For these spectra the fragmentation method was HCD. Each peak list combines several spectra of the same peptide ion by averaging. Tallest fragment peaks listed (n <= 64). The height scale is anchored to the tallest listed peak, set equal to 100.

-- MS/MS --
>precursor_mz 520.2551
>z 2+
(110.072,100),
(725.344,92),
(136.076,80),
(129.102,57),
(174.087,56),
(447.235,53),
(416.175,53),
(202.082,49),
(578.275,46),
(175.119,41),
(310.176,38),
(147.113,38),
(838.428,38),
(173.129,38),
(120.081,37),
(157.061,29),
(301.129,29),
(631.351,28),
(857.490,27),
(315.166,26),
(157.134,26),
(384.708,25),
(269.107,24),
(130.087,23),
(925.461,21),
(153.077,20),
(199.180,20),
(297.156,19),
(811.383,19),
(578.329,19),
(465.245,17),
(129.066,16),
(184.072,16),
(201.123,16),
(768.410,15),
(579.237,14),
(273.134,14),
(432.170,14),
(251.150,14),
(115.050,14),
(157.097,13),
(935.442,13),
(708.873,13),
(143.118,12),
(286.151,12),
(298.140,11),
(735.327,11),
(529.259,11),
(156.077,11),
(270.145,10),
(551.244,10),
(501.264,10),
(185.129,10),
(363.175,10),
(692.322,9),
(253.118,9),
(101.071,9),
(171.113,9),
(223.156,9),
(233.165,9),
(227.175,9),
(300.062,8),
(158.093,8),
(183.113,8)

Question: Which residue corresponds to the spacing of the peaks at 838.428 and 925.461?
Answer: Subtraction gives 87.033, which matches the residue mass of serine (S) (87.032).

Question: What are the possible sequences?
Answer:
1) NSLFMHYK, 99%

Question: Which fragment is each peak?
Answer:
  110.072 immonium H
  120.081 immonium F
  129.102 y1-H2O
  130.087 y1-NH3
  136.076 immonium Y
  147.113 y1
  173.129 internal SL-CO
  174.087 a2
  183.113 internal SL-H2O
  184.072 b2-H2O
  201.123 internal SL
  202.082 b2
  269.107 internal MH
  273.134 internal HY-CO
  297.156 b3-H2O
  298.140 b3-NH3
  301.129 internal HY
  310.176 y2
  315.166 b3
  363.175 y5 2+
  416.175 internal FMH
  432.170 internal MHY
  447.235 y3
  529.259 internal LFMH
  578.275 y4
  579.237 internal FMHY
  725.344 y5
  838.428 y6
  925.461 y7

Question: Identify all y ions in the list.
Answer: y1, y2, y3, y4, y5, y6 and y7.

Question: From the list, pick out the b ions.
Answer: b2 and b3.

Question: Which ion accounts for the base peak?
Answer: The signal at m/z 110.072 is annotated immonium H: the immonium ion of histidine.

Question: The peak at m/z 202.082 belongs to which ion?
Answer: The identity of the m/z 202.082 peak is b2: the first 2 residues (NS), charge 1+.